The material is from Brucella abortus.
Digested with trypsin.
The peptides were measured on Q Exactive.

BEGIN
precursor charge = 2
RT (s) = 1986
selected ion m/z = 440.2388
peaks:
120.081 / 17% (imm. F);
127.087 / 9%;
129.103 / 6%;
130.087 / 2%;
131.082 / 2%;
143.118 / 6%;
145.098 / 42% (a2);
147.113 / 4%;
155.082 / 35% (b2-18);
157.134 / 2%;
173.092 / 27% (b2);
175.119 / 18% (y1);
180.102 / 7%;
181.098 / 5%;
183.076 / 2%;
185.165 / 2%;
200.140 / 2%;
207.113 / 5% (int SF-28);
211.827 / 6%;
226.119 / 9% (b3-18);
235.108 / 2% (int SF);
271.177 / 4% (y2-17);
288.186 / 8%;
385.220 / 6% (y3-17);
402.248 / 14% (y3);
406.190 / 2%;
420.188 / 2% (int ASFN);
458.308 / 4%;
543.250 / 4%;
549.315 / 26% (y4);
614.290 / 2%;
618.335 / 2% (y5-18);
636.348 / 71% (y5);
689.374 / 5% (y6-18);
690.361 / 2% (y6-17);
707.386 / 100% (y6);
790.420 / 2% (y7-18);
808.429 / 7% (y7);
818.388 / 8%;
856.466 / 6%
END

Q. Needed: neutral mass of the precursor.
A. With 1.00728 as the proton mass, (m/z − 1.00728) × 2 = 878.463 Da.

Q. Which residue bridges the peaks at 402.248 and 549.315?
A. Gap: 147.067 | Match: phenylalanine (F) | Residue mass: 147.068

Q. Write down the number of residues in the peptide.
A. The peptide is 8 residues long.

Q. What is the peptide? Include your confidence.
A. ATASFNIR [firm]

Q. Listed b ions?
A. b2.